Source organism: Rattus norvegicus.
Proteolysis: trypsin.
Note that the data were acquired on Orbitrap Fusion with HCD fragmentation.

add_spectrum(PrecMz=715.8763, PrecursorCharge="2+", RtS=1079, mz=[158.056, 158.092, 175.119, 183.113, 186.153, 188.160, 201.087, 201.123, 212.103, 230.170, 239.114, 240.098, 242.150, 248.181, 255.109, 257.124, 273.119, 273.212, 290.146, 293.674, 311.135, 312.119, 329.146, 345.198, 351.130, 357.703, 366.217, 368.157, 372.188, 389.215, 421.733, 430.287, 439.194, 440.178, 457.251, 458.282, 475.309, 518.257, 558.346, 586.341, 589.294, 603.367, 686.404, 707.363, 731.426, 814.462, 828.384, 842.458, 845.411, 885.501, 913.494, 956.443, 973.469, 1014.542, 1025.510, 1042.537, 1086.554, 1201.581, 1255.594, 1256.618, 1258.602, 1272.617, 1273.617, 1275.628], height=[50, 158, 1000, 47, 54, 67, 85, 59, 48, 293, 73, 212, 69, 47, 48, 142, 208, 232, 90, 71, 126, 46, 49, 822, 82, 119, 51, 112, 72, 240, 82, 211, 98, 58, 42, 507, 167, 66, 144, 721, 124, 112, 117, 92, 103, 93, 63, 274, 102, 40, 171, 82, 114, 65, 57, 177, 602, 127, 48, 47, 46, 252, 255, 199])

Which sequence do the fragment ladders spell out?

Since the precursor at m/z 715.8763 has charge 2+, its neutral mass is 1429.738 Da.

y series, read from the C-terminus, beginning at water plus a proton (19.018):
y1 175.119: +156.101 = R
y2 290.146: +115.027 = D
y3 389.215: +99.069 = V
y4 518.257: +129.042 = E
y5 589.294: +71.037 = A
y7 845.411: +256.117 = a mass that would fit Q + Q
y8 973.469: +128.058 = Q
y9 1086.554: +113.085 = L/I
What remains between the final y ion and the whole peptide (MH+)? 344.19 = D with the terminal +229.16

b ions in order from the N-terminus, measured from a proton (1.007):
b1 345.198: +344.191 = D with the terminal +229.16
b2 458.282: +113.084 = L/I
b3 586.341: +128.059 = Q
b5 842.458: +256.117 = a mass that would fit Q + Q
b6 913.494: +71.036 = A
b7 1042.537: +129.043 = E
Difference between MH+ less water and the last b ion: 370.20 = residues not identified by this step

Putting the steps together: (+229.16)-DLQ<gap 256.117>AEVDR. This is not a full sequence. Any L could be I.

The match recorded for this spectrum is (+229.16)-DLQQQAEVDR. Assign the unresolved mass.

QQ accounts for the 256.117 gap (calc. 256.117).
The whole peptide comes to 1429.736 Da, against 1429.738 measured.

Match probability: 0.99
Fragment ions:
ion	m/z
y1-NH3	158.092
y1	175.119
internal AE	201.087
intact tag	230.170
internal LQ	242.150
internal QQ	257.124
y2-NH3	273.119
y2	290.146
internal QAE-H2O	311.135
internal QAE	329.146
b1	345.198
y3-NH3	372.188
y3	389.215
a2	430.287
b2	458.282
y4	518.257
a3	558.346
b3	586.341
y5	589.294
parent-NH3^2	707.363
a5	814.462
y7-NH3	828.384
b5	842.458
y7	845.411
a6	885.501
b6	913.494
y8-NH3	956.443
y8	973.469
a7	1014.542
b7-NH3	1025.510
b7	1042.537
y9	1086.554